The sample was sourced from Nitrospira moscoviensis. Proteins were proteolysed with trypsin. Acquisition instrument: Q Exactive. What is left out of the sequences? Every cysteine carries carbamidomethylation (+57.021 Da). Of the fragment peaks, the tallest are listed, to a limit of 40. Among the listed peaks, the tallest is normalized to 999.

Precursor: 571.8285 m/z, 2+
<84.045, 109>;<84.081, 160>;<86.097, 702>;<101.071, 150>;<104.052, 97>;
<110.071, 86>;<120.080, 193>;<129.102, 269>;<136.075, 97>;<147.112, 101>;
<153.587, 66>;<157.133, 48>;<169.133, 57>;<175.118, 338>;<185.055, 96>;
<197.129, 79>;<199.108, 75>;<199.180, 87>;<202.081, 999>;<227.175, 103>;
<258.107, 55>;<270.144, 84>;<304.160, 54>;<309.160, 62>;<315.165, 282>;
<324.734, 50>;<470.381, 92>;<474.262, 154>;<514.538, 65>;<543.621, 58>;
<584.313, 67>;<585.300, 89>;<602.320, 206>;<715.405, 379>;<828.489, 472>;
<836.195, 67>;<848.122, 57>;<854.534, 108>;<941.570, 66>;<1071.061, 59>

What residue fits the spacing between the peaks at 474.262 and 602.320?
A gap of 128.058 fits glutamine (Q), residue mass 128.059.

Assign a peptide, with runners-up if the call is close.
- SNILLQGLER	0.99

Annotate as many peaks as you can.
175.118	y1
304.160	y2
474.262	y4
602.320	y5
715.405	y6
828.489	y7
941.570	y8
202.081	b2
315.165	b3
584.313	y5-H2O
585.300	y5-NH3
185.055	b2-NH3
199.180	int. IL-CO
227.175	int. IL
84.045	imm. E-H2O
86.097	imm. L/I
101.071	imm. Q